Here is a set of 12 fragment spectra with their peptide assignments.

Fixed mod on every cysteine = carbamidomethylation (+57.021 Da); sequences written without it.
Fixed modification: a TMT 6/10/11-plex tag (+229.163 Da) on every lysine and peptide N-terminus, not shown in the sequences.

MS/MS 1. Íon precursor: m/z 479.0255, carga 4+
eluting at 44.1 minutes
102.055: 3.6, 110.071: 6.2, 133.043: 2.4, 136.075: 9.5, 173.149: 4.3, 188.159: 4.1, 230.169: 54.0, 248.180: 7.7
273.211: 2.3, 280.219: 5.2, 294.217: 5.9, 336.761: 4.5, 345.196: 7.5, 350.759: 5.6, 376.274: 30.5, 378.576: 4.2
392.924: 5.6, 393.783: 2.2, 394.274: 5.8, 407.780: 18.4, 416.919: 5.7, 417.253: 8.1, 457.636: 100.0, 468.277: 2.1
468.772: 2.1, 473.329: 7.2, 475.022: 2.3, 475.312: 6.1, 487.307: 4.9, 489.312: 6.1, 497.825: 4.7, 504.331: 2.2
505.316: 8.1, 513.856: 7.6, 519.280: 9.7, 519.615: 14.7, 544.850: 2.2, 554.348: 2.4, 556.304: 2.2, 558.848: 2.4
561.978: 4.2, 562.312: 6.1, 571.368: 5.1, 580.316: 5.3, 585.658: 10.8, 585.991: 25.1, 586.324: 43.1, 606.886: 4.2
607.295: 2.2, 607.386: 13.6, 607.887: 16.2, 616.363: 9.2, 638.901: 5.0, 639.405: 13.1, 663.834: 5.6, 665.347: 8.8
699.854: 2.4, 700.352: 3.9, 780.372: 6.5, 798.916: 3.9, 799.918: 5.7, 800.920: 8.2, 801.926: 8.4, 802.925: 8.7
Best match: KLNYRDCEK
Probability correct: 99%
Identified fragments:
y1+ 376.274
y2+ 505.316
y3+ 665.347
y4+ 780.372
y7++ 607.295
y8++ 663.834
b1++ 294.217
b2++ 350.759
b3++ 407.780
b4++ 489.312
b5+++ 378.576
b6+++ 416.919
y2-H2O+ 487.307
b5-NH3++ 558.848
b6-NH3++ 616.363
imm(E) 102.055
imm(C(cam)) 133.043
imm(Y) 136.075
tag ion 230.169
b6+++ iso1 417.253

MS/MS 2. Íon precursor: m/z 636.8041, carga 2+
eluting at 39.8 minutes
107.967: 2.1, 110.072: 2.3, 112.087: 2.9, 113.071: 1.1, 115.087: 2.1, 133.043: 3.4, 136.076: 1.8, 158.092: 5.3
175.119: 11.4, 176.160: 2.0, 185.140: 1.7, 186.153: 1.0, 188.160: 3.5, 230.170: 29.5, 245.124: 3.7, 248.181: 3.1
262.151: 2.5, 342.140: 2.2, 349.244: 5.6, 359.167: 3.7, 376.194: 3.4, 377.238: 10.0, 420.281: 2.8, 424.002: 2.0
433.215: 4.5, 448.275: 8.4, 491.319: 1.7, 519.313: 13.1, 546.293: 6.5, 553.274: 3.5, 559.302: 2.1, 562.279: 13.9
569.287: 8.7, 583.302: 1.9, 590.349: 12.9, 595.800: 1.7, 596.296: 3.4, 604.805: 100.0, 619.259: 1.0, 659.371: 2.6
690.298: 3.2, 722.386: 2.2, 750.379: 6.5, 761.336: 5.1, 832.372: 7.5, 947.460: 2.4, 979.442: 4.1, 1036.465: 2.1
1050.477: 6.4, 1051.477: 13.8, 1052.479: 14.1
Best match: FAAACM(+15.99)NSR
Probability correct: 99%
Identified fragments:
y1+ 175.119
y2+ 262.151
y3+ 376.194
b1+ 377.238
b2+ 448.275
b3+ 519.313
b4+ 590.349
b5+ 750.379
y1-NH3+ 158.092
y2-NH3+ 245.124
y3-NH3+ 359.167
y5-CH4SO+ 619.259
y6-CH4SO+ 690.298
y7-CH4SO+ 761.336
y8-CH4SO+ 832.372
b7-CH4SO+ 947.460
a1+ 349.244
a2+ 420.281
a3+ 491.319
a5+ 722.386
parent-CH4SO++ 604.805
imm(R-NH3) 112.087
imm(C(cam)) 133.043
tag ion 230.170

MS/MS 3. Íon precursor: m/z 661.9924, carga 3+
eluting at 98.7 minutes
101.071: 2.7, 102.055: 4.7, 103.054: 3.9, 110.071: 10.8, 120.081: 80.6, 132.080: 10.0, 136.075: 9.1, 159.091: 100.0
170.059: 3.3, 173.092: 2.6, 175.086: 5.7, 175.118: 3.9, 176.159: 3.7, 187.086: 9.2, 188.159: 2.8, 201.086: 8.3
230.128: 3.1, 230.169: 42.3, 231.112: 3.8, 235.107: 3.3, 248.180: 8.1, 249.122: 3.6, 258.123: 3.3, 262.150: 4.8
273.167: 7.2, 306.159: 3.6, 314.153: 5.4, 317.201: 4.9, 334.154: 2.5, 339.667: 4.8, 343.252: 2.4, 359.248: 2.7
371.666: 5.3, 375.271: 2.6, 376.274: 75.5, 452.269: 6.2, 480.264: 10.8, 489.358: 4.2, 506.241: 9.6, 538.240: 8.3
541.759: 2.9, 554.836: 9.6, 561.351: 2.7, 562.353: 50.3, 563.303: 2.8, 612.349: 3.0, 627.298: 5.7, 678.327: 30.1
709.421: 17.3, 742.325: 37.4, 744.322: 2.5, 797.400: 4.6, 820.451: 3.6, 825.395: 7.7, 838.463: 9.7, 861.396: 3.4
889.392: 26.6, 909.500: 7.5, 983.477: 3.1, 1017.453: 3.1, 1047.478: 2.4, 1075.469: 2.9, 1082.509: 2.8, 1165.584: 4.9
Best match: SYM(+15.99)DFWAEFWK
Probability correct: 99%
Identified fragments:
y1+ 376.274
y2+ 562.353
y3+ 709.421
y4+ 838.463
y5+ 909.500
b1+ 317.201
b2+ 480.264
b3+ 627.298
b4+ 742.325
b5+ 889.392
b6+ 1075.469
y1-NH3+ 359.248
y2-NH3++ 273.167
y4-H2O+ 820.451
b3-CH4SO+ 563.303
b4-CH4SO+ 678.327
b5-CH4SO+ 825.395
b7-CH4SO+ 1082.509
a2+ 452.269
a5+ 861.396
a6+ 1047.478
int(AE-CO) 173.092
int(AE) 201.086
int(WA-CO) 230.128
int(WA) 258.123
int(FW-CO) 306.159
int(FW) 334.154
imm(E) 102.055
imm(F) 120.081
imm(Y) 136.075
imm(W) 159.091
tag ion 230.169

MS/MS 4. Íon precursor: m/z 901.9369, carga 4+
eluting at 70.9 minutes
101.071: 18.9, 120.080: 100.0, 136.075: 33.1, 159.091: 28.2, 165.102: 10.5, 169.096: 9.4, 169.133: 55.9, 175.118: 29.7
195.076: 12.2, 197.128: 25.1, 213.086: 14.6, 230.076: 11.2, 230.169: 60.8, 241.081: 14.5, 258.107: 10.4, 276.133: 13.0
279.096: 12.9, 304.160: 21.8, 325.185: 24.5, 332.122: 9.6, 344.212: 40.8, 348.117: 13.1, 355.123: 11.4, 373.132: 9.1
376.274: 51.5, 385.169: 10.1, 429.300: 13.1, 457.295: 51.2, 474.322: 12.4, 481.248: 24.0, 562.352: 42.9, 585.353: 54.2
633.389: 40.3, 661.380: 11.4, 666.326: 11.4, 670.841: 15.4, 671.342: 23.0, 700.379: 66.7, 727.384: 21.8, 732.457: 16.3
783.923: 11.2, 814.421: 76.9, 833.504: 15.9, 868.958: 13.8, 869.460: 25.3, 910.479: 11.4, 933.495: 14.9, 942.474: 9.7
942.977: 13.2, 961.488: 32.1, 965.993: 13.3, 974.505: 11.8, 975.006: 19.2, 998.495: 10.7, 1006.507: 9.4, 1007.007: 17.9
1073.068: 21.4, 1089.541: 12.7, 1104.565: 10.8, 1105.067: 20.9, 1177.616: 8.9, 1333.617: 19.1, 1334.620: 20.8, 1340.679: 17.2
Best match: NLQDNFQEDPVQM(+15.99)SM(+15.99)IIYNCLKEER
Probability correct: 99%
Identified fragments:
y1+ 175.118
y2+ 304.160
y7+ 1177.616
y8+ 1340.679
y8++ 670.841
y9++ 727.384
y10++ 783.923
b1+ 344.212
b2+ 457.295
b3+ 585.353
b4+ 700.379
b5+ 814.421
b6+ 961.488
b7+ 1089.541
b9+ 1333.617
a2+ 429.300
a6+ 933.495
int(PV-CO) 169.133
int(PV) 197.128
int(DP) 213.086
int(DN) 230.076
int(QE) 258.107
int(FQ) 276.133
int(PVQ) 325.185
int(QED-H2O) 355.123
int(QED) 373.132
imm(Q) 101.071
imm(F) 120.080
imm(Y) 136.075
tag ion 230.169
y8++ iso1 671.342
b9+ iso1 1334.620

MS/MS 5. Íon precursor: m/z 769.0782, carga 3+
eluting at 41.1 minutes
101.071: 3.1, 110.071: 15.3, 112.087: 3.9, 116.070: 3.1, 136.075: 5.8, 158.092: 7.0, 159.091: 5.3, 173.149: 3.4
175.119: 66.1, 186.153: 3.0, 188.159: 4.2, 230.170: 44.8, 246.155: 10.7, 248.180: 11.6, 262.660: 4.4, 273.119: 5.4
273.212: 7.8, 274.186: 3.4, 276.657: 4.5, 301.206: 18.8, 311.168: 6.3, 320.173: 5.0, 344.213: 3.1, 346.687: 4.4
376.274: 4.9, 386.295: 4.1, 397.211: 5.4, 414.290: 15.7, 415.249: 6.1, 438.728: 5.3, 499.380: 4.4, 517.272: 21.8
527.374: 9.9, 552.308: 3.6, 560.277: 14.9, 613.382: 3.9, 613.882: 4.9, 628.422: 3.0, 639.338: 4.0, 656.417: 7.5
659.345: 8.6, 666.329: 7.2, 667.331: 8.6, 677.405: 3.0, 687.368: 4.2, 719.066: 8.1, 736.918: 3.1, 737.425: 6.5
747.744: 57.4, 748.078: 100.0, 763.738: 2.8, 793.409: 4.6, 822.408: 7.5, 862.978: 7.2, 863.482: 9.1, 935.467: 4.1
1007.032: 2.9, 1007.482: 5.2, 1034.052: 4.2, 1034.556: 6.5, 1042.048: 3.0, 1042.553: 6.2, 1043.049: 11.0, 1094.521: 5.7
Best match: ALIEM(+15.99)EKQQQDQVDR
Probability correct: 99%
Identified fragments:
y1+ 175.119
y4+ 517.272
y9++ 687.368
b1+ 301.206
b2+ 414.290
b3+ 527.374
b4+ 656.417
y1-NH3+ 158.092
y2-NH3+ 273.119
a1+ 273.212
a2+ 386.295
a3+ 499.380
a4+ 628.422
parent-CH4SO+++ 747.744
imm(Q) 101.071
imm(R-NH3) 112.087
tag ion 230.170
parent-CH4SO+++ iso1 748.078

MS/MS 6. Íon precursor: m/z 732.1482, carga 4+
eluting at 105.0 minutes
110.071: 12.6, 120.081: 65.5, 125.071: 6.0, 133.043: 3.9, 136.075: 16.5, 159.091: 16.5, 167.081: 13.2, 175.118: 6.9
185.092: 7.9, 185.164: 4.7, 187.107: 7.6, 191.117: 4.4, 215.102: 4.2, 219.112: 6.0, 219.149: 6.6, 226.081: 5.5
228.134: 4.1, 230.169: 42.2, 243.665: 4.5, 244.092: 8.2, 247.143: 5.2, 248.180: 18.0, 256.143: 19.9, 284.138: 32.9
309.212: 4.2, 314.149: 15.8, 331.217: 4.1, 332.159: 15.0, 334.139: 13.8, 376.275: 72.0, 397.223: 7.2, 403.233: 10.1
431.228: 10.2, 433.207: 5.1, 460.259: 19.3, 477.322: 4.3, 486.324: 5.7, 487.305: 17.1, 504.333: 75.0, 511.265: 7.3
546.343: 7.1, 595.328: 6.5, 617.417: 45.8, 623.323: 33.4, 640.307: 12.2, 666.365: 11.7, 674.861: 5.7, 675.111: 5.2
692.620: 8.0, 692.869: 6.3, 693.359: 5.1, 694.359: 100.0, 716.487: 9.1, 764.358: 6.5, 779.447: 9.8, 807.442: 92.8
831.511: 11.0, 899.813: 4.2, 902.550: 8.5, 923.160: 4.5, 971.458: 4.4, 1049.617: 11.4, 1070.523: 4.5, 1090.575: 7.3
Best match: TEYAIPWLNEPSFVFADVIQK
Probability correct: 99%
Identified fragments:
y1+ 376.275
y2+ 504.333
y3+ 617.417
y3++ 309.212
y4+ 716.487
y5+ 831.511
y6+ 902.550
y7+ 1049.617
b1+ 331.217
b2+ 460.259
b3+ 623.323
b4+ 694.359
b5+ 807.442
b7+ 1090.575
y2-H2O+ 486.324
y2-NH3+ 487.305
a3+ 595.328
a4+ 666.365
a5+ 779.447
int(PS-H2O) 167.081
int(PS) 185.092
int(DV-CO) 187.107
int(FA-CO) 191.117
int(DV) 215.102
int(FA) 219.112
int(FV-CO) 219.149
int(NE-H2O) 226.081
int(LN) 228.134
int(NE) 244.092
int(FV) 247.143
int(PW-CO) 256.143
int(PW) 284.138
int(PSF-H2O) 314.149
int(PSF) 332.159
int(FAD) 334.139
int(IPW) 397.223
int(PSFV) 431.228
int(VFAD) 433.207
int(PWLN) 511.265
int(PWLNE) 640.307
imm(F) 120.081
imm(Y) 136.075
imm(W) 159.091
tag ion 230.169

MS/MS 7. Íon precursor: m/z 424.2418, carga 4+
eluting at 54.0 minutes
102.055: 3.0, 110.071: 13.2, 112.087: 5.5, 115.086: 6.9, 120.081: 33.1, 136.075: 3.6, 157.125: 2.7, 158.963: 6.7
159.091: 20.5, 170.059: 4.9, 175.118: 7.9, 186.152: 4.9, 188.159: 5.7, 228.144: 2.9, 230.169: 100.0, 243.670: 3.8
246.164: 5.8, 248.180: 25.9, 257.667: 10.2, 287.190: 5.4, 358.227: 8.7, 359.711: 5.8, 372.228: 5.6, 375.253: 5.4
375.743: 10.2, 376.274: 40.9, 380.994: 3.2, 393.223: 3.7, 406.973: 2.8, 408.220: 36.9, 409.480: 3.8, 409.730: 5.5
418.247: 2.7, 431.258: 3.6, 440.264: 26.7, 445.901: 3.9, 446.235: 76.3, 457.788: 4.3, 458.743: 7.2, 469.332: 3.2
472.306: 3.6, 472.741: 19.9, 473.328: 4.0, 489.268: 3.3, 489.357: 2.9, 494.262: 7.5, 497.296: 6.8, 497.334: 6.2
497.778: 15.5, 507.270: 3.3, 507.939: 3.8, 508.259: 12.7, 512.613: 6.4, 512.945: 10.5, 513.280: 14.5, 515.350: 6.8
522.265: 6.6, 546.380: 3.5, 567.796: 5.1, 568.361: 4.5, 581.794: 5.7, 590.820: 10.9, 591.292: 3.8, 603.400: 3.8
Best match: QRWDEAFRK
Probability correct: 99%
Identified fragments:
y1+ 376.274
y4++ 375.743
y5++ 440.264
y6++ 497.778
y7++ 590.820
b1+ 358.227
b2++ 257.667
b4++ 408.220
b5++ 472.741
b6++ 508.259
b7++ 581.794
y2-NH3+ 515.350
y5-H2O++ 431.258
y6-NH3++ 489.268
b2-NH3+ 497.296
imm(E) 102.055
imm(R-NH3) 112.087
imm(F) 120.081
imm(W) 159.091
tag ion 230.169

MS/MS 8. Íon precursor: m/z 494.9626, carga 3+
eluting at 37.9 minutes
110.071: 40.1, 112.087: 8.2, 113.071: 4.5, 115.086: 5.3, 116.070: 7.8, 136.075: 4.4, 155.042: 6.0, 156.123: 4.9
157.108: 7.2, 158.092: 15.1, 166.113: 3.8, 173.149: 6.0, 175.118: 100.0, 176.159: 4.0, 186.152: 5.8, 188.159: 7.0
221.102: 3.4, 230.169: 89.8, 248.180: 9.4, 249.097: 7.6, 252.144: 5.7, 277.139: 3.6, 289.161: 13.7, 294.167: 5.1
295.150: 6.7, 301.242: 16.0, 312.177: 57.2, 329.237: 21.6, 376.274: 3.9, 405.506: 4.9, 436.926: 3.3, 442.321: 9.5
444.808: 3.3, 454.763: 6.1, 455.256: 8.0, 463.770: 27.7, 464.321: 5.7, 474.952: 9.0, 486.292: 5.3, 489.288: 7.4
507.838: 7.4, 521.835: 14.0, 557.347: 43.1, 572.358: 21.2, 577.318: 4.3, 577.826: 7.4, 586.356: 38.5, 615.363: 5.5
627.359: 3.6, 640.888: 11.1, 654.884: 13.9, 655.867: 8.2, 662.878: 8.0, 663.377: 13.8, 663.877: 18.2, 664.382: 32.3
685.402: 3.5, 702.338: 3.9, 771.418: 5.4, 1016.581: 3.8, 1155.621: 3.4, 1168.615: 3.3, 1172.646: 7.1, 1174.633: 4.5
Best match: VLDQKEHR
Probability correct: 99%
Identified fragments:
y1+ 175.118
y2+ 312.177
y5++ 463.770
y7++ 577.826
b1+ 329.237
b2+ 442.321
b3+ 557.347
b4+ 685.402
b5++ 521.835
b6++ 586.356
b7++ 654.884
y1-H2O+ 157.108
y1-NH3+ 158.092
y2-H2O+ 294.167
y2-NH3+ 295.150
y5-H2O++ 454.763
y5-NH3++ 455.256
a1+ 301.242
parent-NH3+++ 489.288
int(QKE) 615.363
imm(H) 110.071
imm(R-NH3) 112.087
tag ion 230.169

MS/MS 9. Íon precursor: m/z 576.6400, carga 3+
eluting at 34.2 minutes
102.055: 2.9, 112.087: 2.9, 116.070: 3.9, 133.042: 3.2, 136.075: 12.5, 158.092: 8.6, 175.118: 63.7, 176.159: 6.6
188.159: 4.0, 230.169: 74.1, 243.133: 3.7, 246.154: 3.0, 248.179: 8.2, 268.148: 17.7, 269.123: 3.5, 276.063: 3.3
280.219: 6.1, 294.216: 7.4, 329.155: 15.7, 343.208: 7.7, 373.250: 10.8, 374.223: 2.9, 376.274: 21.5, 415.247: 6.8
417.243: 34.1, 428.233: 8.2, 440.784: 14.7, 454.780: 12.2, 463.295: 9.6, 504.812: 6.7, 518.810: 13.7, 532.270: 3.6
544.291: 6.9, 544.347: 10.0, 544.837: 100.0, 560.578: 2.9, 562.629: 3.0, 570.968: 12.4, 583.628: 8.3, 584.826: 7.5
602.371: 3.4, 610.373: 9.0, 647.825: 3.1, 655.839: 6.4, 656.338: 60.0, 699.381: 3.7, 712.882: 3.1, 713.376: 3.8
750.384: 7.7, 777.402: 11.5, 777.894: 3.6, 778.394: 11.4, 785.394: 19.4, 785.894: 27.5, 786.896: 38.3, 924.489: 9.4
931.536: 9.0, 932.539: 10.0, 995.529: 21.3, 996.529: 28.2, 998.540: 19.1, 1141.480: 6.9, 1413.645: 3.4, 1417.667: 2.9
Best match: KGTYQCDLER
Probability correct: 99%
Identified fragments:
y1+ 175.118
y3+ 417.243
y4+ 532.270
y9+ 1141.480
b1++ 294.216
b3++ 373.250
b4++ 454.780
b5++ 518.810
b7++ 656.338
b8++ 712.882
b9++ 777.402
y1-NH3+ 158.092
b7-NH3++ 647.825
parent-NH3+++ 570.968
imm(E) 102.055
imm(R-NH3) 112.087
imm(C(cam)) 133.042
imm(Y) 136.075
tag ion 230.169

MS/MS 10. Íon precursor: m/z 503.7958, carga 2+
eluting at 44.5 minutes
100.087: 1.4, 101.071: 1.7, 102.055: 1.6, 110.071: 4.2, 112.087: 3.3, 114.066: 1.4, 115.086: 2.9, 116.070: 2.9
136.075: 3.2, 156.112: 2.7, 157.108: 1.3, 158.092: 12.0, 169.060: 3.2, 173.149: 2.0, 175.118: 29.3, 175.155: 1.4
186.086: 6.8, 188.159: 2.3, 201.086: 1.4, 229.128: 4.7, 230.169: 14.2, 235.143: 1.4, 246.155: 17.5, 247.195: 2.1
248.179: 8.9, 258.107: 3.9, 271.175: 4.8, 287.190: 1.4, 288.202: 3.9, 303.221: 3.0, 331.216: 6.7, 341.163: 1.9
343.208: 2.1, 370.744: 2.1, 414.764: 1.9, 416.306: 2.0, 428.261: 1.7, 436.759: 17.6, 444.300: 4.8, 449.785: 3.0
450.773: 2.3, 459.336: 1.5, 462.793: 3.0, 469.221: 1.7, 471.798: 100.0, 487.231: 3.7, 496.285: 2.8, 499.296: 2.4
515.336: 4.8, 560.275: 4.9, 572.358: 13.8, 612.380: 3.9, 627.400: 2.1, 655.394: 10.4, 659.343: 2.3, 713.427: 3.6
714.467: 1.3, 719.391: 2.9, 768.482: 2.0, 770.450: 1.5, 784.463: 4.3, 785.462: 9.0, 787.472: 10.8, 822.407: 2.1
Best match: TLAGM(+15.99)LR
Probability correct: 99%
Identified fragments:
y1+ 175.118
y2+ 288.202
b1+ 331.216
b2+ 444.300
b3+ 515.336
b4+ 572.358
b5+ 719.391
y1-H2O+ 157.108
y1-NH3+ 158.092
y2-NH3+ 271.175
y4-CH4SO+ 428.261
y5-CH4SO+ 499.296
y6-CH4SO+ 612.380
b5-CH4SO+ 655.394
b6-CH4SO+ 768.482
a1+ 303.221
a2+ 416.306
parent-CH4SO++ 471.798
imm(R-NH3) 112.087
tag ion 230.169

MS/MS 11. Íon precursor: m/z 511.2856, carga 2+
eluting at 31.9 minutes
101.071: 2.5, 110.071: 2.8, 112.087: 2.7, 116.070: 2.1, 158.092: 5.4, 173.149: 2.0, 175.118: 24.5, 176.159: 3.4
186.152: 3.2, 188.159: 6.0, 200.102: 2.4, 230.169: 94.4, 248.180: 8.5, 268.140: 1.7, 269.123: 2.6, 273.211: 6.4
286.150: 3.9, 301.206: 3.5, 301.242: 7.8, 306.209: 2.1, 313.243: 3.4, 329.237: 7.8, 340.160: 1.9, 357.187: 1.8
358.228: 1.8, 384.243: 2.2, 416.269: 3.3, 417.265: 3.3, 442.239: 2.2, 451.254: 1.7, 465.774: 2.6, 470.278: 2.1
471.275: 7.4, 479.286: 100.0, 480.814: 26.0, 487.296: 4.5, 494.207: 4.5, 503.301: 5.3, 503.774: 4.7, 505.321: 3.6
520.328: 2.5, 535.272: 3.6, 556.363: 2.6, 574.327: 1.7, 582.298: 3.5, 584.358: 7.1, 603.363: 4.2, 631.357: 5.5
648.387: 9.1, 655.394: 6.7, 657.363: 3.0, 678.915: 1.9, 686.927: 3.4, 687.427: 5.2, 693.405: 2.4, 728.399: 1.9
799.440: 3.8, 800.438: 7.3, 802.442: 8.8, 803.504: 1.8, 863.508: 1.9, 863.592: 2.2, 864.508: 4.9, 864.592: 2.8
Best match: AM(+15.99)SIAQR
Probability correct: 90%
Identified fragments:
y1+ 175.118
y4+ 487.296
y5+ 574.327
b1+ 301.206
b3+ 535.272
y1-NH3+ 158.092
y2-NH3+ 286.150
y3-NH3+ 357.187
y6-CH4SO+ 657.363
b2-CH4SO+ 384.243
b3-CH4SO+ 471.275
b4-CH4SO+ 584.358
b5-CH4SO+ 655.394
a1+ 273.211
parent-CH4SO++ 479.286
imm(Q) 101.071
imm(R-NH3) 112.087
tag ion 230.169

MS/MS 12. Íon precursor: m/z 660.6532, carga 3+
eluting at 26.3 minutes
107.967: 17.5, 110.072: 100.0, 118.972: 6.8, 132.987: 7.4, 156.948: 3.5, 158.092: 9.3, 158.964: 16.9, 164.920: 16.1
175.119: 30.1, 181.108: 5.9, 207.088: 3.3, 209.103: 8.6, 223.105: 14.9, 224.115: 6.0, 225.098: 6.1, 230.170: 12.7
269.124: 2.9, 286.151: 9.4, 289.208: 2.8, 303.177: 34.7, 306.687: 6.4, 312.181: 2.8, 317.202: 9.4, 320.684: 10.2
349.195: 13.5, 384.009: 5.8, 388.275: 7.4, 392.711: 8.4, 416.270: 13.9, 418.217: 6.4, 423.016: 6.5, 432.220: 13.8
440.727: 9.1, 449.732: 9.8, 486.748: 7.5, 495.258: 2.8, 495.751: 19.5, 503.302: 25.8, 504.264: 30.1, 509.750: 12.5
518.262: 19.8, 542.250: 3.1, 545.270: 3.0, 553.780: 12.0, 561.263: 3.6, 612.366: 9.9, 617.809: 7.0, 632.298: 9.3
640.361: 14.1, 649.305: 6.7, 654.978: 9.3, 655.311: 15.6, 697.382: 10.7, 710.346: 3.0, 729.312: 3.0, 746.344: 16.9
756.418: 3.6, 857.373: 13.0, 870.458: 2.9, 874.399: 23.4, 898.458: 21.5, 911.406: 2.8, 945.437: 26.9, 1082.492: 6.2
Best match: SVSHGSNHAQNAEEQR
Probability correct: 99%
Identified fragments:
y1+ 175.119
y2+ 303.177
y3+ 432.220
y4+ 561.263
y5+ 632.298
y6+ 746.344
y7+ 874.399
y8+ 945.437
y9+ 1082.492
b1+ 317.202
b2+ 416.270
b3+ 503.302
b4+ 640.361
b4++ 320.684
b5+ 697.382
b5++ 349.195
b6++ 392.711
b7+ 898.458
b7++ 449.732
b8++ 518.262
b9++ 553.780
b10++ 617.809
b12++ 710.346
y1-NH3+ 158.092
y2-NH3+ 286.151
y6-NH3+ 729.312
y7-NH3+ 857.373
b7-H2O++ 440.727
b8-NH3++ 509.750
b9-NH3++ 545.270
a1+ 289.208
a2+ 388.275
a4+ 612.366
a7+ 870.458
parent-NH3+++ 654.978
int(HA-CO) 181.108
int(SH-H2O) 207.088
int(HA) 209.103
int(SH) 225.098
imm(H) 110.072
tag ion 230.170
parent-NH3+++ iso1 655.311

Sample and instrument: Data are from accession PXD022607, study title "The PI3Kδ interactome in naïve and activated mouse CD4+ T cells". Species: Mus musculus. Recorded for this sample: material: CD4+ T cell blasts; extract: streptavidin affinity purification; mixed: p110δ-AviTag vs control pull-down, unstimulated vs TCR-stimulated. Cleavage enzyme: trypsin. Spectra were acquired by HCD fragmentation; the instrument was Q Exactive Plus.